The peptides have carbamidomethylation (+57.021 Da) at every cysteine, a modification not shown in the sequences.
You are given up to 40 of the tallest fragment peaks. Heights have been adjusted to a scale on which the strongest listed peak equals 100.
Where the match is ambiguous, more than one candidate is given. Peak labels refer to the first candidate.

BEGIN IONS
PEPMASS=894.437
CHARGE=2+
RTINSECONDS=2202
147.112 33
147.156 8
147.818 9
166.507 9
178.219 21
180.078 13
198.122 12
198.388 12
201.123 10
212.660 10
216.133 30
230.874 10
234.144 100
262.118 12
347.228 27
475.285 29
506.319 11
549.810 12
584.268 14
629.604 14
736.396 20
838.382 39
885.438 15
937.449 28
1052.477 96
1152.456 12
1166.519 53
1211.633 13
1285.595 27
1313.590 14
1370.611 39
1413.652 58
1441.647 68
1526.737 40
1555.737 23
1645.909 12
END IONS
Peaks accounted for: {"147.112": "y1+", "201.123": "int. IS", "216.133": "y2-H2O+", "234.144": "y2+", "262.118": "int. NF", "347.228": "y3+", "475.285": "y5+", "736.396": "y8+", "838.382": "b7+", "885.438": "precursor-H2O++", "937.449": "b8+", "1052.477": "b9+", "1166.519": "b11+", "1285.595": "a12+", "1313.590": "b12+", "1370.611": "b13+", "1413.652": "a14+", "1441.647": "b14+"}
Interpretation: GFRNFSEVDGGFGAISK
Certainty: 0.99
Monoisotopic mass: 1786.8638 Da | Explained intensity: 73% | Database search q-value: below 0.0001 | Protein: Beta-lactamase domain protein (Fjoh_4881, A5FA92) | Organism: Flavobacterium johnsoniae | Observed mass: 1786.859 Da | Order taken from the database: G1-E7

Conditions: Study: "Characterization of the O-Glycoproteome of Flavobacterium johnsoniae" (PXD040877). Organism of origin: Flavobacterium johnsoniae UW101. Conditions of this sample: strain: UW101; extract: SDS-PAGE gel bands, trypsin digest. Digest: trypsin. Measured on Orbitrap Fusion Lumos.